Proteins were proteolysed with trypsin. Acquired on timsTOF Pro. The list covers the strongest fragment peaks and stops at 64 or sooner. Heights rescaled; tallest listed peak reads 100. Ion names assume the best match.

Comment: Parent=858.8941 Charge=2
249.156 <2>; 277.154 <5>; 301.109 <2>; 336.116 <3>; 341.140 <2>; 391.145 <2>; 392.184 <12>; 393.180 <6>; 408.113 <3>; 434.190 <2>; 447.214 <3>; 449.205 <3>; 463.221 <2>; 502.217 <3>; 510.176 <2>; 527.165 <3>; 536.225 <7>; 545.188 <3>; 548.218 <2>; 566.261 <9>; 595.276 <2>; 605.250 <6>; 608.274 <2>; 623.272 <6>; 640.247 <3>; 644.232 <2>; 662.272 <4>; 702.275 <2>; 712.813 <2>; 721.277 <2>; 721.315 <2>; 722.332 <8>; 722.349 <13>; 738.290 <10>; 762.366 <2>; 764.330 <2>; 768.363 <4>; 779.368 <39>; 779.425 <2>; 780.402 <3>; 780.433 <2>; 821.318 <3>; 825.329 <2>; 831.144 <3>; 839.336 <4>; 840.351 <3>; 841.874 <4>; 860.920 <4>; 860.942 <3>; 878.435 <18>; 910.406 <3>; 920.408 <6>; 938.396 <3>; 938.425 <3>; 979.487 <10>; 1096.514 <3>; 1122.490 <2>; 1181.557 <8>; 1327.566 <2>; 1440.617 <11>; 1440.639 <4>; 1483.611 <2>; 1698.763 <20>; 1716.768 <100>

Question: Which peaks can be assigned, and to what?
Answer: {"566.261": "y5", "722.349": "y7", "779.368": "y8", "878.435": "y9", "979.487": "y10", "1181.557": "y12", "1440.617": "y15", "277.154": "b2", "392.184": "b3", "449.205": "b4", "536.225": "b5", "623.272": "b6", "738.290": "b7", "839.336": "b8", "938.396": "b9", "1483.611": "b15", "768.363": "y16-H2O^2", "605.250": "b6-H2O", "721.277": "b7-NH3", "821.318": "b8-H2O", "920.408": "b9-H2O", "249.156": "a2", "1716.768": "p", "391.145": "int. SSDT"}

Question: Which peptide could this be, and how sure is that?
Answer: YIN(+0.98)GSSDTVGGVTC(+57.02)ASK [99%]

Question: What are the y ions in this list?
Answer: y5, y7, y8, y9, y10, y12 and y15.